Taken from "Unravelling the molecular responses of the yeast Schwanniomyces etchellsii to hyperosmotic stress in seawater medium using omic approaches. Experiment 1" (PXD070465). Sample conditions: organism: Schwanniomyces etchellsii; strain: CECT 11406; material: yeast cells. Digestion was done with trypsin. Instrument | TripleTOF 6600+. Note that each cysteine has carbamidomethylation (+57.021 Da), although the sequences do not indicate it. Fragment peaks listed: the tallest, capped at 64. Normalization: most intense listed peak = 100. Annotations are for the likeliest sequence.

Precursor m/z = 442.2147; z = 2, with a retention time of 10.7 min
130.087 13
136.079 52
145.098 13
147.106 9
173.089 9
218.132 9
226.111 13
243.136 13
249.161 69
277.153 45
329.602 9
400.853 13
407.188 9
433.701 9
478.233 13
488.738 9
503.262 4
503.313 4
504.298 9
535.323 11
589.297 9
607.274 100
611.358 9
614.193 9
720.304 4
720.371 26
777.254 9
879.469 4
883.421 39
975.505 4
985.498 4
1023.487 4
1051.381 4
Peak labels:
130.087  y1-17
243.136  LE internal
249.161  a2
277.153  b2
407.188  y3
433.701  prec-17^2
478.233  y4
607.274  y5
720.371  y6
883.421  prec
Best candidate: YLEAMEK
Estimated confidence: fairly high, 95%
Competing matches: none found
Modified residues: none; Molecular formula: C39H62N8O13S; Calculated monoisotopic mass: 882.4157 Da; Intensity explained: 60%; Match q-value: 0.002